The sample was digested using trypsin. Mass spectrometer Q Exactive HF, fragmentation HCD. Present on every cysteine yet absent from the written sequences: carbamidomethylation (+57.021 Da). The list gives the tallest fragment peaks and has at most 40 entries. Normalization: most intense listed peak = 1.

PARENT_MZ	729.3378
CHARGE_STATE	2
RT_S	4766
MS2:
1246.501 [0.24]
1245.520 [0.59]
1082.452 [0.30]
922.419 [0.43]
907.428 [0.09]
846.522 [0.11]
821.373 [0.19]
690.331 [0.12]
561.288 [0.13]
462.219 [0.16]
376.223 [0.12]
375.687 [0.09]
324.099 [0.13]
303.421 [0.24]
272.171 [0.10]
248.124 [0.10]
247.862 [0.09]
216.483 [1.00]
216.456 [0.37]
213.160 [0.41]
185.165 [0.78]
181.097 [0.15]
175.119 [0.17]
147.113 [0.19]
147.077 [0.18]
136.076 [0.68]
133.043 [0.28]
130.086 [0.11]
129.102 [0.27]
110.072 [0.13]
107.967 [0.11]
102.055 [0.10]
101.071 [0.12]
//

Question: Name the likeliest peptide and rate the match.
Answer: IVYCTMEVEGEK, probability 99%

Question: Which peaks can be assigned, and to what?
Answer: 102.06 = immonium E | 129.10 = y1-H2O | 130.09 = y1-NH3 | 133.04 = immonium C(cam) | 136.08 = immonium Y | 147.11 = y1 | 185.17 = a2 | 213.16 = b2 | 324.10 = int YC | 376.22 = b3 | 462.22 = y4 | 561.29 = y5 | 690.33 = y6 | 821.37 = y7 | 922.42 = y8 | 1082.45 = y9 | 1245.52 = y10

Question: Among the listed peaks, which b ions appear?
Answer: b2 and b3.

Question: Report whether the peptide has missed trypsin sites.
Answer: Missed cleavages: none.

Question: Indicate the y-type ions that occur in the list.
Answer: y1, y4, y5, y6, y7, y8, y9 and y10.

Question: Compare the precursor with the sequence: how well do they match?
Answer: From the calculated m/z, 729.3362, an error of +2.2 ppm follows.